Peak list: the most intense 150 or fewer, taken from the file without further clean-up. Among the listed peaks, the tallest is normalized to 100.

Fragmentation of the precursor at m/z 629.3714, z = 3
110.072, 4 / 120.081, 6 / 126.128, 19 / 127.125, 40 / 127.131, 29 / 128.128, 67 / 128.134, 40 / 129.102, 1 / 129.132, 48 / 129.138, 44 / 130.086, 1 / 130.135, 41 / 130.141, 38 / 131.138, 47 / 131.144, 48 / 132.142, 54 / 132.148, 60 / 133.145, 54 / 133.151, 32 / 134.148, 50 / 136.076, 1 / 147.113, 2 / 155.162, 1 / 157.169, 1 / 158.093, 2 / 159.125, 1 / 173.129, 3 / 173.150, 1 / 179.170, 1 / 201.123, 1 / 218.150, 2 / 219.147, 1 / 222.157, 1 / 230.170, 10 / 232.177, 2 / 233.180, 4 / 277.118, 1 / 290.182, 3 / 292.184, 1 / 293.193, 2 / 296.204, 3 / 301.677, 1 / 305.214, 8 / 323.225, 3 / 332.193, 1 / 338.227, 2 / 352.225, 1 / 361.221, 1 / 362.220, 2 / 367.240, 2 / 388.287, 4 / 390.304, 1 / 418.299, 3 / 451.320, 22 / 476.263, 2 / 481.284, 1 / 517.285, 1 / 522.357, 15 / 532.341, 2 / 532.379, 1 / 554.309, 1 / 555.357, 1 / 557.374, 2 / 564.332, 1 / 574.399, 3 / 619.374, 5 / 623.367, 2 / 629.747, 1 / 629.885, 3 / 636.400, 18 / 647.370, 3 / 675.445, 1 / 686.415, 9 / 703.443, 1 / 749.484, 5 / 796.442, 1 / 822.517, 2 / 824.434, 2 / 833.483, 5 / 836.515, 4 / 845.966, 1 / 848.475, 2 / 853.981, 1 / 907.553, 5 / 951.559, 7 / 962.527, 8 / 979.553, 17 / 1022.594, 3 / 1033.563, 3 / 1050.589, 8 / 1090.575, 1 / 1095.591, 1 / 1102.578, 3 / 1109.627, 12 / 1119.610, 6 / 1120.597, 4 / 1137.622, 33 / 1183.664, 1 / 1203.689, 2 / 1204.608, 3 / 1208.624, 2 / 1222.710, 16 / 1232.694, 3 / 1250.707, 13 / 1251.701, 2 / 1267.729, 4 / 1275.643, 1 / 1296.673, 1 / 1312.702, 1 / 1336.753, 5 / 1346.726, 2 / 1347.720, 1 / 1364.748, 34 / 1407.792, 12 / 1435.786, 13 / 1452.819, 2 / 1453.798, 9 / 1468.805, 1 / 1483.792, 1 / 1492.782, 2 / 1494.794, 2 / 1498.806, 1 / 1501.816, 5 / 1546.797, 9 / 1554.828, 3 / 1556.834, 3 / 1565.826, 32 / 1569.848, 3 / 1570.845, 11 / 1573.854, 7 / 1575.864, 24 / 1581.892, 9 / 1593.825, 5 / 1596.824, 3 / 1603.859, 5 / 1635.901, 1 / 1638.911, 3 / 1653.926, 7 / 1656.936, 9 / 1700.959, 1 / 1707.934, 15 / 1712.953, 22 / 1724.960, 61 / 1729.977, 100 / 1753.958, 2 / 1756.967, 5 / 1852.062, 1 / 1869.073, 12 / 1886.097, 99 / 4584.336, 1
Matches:
1) (tmtpro)-LREFEASLNAK(tmtpro) - 0.99
PTMs: a TMTpro tag on the N-terminus and a TMTpro tag on K11 | Elemental formula: C72[13C]14H142N18[15N]4O24 | Precursor error: +0.3 ppm | Explained intensity: 70% | Bond coverage: 9 of 10 | Protein: Lamin-B1 (LMNB1, A0A9F5IP76) | Residues: 137-147 | Observed mass: 1885.092 Da | Residues the ladder does not order: F4-E5
Peaks accounted for:
ion	m/z
immonium F	120.081
reporter	126.128
reporter	127.125
reporter	127.131
reporter	128.128
reporter	128.134
reporter	129.132
reporter	129.138
reporter	130.135
reporter	130.141
reporter	131.138
reporter	131.144
reporter	132.142
reporter	132.148
reporter	133.145
reporter	133.151
reporter	134.148
whole tag	305.214
b3^2	352.225
a1	390.304
b1	418.299
y1	451.320
b6-NH3^2	517.285
y2	522.357
b2-NH3	557.374
b2	574.399
y3-NH3	619.374
precursor-H2O^3	623.367
y3	636.400
a3	675.445
b3-NH3	686.415
b3	703.443
y4	749.484
b4-NH3	833.483
y5	836.515
y6	907.553
a5	951.559
b5-NH3	962.527
b5	979.553
a6	1022.594
b6-NH3	1033.563
b6	1050.589
a7	1109.627
b7-H2O	1119.610
b7-NH3	1120.597
b7	1137.622
y8	1183.664
a8	1222.710
b8-H2O	1232.694
b8	1250.707
b8 isotope	1251.701
y9	1312.702
a9	1336.753
b9-H2O	1346.726
b9-H2O isotope	1347.720
b9	1364.748
a10	1407.792
b10	1435.786
y10	1468.805
precursor	1886.097

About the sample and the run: The sample is from Python bivittatus. Conditions of this sample: material: heart ventricle tissue; mixed: pooled feeding timepoints (TMT multiplex). Digestion: trypsin. Which instrument? Q Exactive HF-X. Peaks come from MaxQuant's processed lists, in which most multiply charged fragments are given as 1+.